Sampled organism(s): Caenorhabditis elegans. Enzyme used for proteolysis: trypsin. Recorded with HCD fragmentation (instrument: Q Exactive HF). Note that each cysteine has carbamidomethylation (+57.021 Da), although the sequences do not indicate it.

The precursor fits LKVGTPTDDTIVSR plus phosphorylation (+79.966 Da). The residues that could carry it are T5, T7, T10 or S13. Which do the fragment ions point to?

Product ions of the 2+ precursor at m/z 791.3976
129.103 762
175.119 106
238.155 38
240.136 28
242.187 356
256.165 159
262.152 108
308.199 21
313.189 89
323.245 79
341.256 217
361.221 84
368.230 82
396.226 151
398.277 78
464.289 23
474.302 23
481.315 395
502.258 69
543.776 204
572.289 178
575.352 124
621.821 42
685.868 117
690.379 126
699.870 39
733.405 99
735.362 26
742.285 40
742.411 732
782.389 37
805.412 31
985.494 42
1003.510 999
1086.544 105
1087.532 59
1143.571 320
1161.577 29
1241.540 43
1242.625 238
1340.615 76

y9 2+ at 502.258 and y9 at 1003.510: consistent with T5, not with T7. Supporting ion data: y5 at 575.352, y6 at 690.379 and y9 at 1003.510. Fit: T5, not T10. A fit to y5 at 575.352, y6 at 690.379 and y9 at 1003.510 is obtained with T5 and not with S13. Assigned site T5: LKVGT[+79.9663]PTDDTIVSR.

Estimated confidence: near certain, 99%
What each peak is: [(1003.51, "y9"), (742.41, "precursor-H3PO4 2+"), (481.32, "b5-H3PO4"), (242.19, "b2"), (1143.57, "y11-H3PO4"), (1242.63, "y12-H3PO4"), (341.26, "b3"), (543.78, "y10-H3PO4 2+"), (572.29, "y11-H3PO4 2+"), (690.38, "y6"), (575.35, "y5"), (685.87, "y13-H3PO4 2+"), (262.15, "y2"), (175.12, "y1"), (1086.54, "y10-H3PO4"), (361.22, "y3"), (323.25, "b3-H2O"), (398.28, "b4"), (1340.62, "y12"), (502.26, "y9 2+"), (1241.54, "y11"), (621.82, "y12-H3PO4 2+"), (985.49, "y9-H2O"), (782.39, "precursor-H2O 2+"), (805.41, "y7"), (474.30, "y4")]